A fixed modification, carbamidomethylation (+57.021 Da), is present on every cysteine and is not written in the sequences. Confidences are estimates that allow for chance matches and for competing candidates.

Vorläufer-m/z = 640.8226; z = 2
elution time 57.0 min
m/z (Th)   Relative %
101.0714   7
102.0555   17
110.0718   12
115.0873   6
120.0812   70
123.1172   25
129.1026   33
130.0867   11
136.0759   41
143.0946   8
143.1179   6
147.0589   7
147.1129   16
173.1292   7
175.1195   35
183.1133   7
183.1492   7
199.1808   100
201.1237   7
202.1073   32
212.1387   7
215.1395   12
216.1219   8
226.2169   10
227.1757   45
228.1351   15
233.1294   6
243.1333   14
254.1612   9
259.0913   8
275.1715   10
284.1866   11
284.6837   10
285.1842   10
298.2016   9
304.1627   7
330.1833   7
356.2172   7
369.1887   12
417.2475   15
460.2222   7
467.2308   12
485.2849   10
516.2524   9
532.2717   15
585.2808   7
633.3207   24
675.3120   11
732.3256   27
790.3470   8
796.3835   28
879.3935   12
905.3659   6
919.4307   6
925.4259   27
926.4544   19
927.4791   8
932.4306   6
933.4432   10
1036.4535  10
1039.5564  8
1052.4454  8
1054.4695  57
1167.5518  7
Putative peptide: LLQ(deam)EYTDIER (99%)
PTMs: deamidation on Q3
Error: +0.8 ppm
Intensity explained: 45%
Cleavages seen: 9 of 9
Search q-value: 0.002
Protein match: Photosystem II 11 kDa protein (PSB, D8LJ72)
Interpreted peaks: imm(E) = 102.0555, imm(Y) = 136.0759, y1 = 175.1195, a2 = 199.1808, LQ(deam)-CO internal = 215.1395, b2 = 227.1757, LQ(deam) internal = 243.1333, Q(deam)E internal = 259.0913, y2 = 304.1627, b3 = 356.2172, y3 = 417.2475, y4 = 532.2717, y5 = 633.3207, y6 = 796.3835, y7 = 925.4259, y8-H2O = 1036.4535, y8 = 1054.4695, y9 = 1167.5518

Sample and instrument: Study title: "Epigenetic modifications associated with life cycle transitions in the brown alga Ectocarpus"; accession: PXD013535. In terms of species, the sample is from Ectocarpus siliculosus. The digest was prepared with trypsin. Setup: Q Exactive HF-X, HCD.